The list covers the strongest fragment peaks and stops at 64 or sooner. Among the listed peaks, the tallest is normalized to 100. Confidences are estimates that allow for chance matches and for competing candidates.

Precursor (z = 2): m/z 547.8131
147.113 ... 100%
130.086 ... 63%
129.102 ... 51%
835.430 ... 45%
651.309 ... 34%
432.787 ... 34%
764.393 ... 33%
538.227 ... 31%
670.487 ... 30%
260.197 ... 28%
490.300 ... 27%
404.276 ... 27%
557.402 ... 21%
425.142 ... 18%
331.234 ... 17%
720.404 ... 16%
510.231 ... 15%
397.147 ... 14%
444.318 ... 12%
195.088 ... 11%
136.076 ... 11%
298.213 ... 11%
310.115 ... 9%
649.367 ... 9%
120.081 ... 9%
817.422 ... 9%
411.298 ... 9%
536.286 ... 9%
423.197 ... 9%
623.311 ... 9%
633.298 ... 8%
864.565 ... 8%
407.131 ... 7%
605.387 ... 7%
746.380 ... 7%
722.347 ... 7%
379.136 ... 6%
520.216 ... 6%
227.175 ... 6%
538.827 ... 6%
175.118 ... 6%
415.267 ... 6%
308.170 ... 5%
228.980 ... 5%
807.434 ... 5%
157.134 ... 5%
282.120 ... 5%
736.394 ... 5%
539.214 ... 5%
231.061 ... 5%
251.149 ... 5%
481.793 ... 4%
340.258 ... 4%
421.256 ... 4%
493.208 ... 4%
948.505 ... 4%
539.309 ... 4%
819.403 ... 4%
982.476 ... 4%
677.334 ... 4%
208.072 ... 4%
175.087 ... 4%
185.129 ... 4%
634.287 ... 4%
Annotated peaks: 147.113 = y1 +K; 260.197 = y2 +I; 331.234 = y3 +A; 444.318 = y4 +L; 557.402 = y5 +L; 670.487 = y6 +L; 404.276 = y7^2 +H; 864.565 = y8 +G; 432.787 = y8^2; 490.300 = y9^2 +N(+0.98); 231.061 = b2 +DN(+0.98); 425.142 = b4 +GH; 538.227 = b5 +L; 651.309 = b6 +L; 764.393 = b7 +L; 835.430 = b8 +A; 129.102 = y1-18; 130.086 = y1-17; 407.131 = b4-18; 520.216 = b5-18; 633.298 = b6-18; 634.287 = b6-17; 746.380 = b7-18; 817.422 = b8-18; 397.147 = a4; 510.231 = a5; 623.311 = a6; 736.394 = a7; 807.434 = a8; 157.134 = LA-28 internal; 185.129 = LA internal; 195.088 = GH internal; 227.175 = LL internal; 251.149 = HL internal; 298.213 = LLA internal; 308.170 = GHL internal; 310.115 = N(+0.98)GH internal; 340.258 = LLL internal; 411.298 = LLLA internal; 421.256 = GHLL internal; 423.197 = N(+0.98)GHL internal
Call: DN(+0.98)GHLLLAIK - confident, 99%
Modifications: deamidation on N2
Calculated mass: 1093.6132 Da
Share of listed intensity explained: 84%
Backbone bonds with an ion: 9 of 9

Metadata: Sample conditions: organism: Metallosphaera javensis; material: whole cells; treatment: none (host monoculture). Protein digestion was performed with trypsin. MS/MS on Orbitrap Exploris 480, fragmentation by HCD.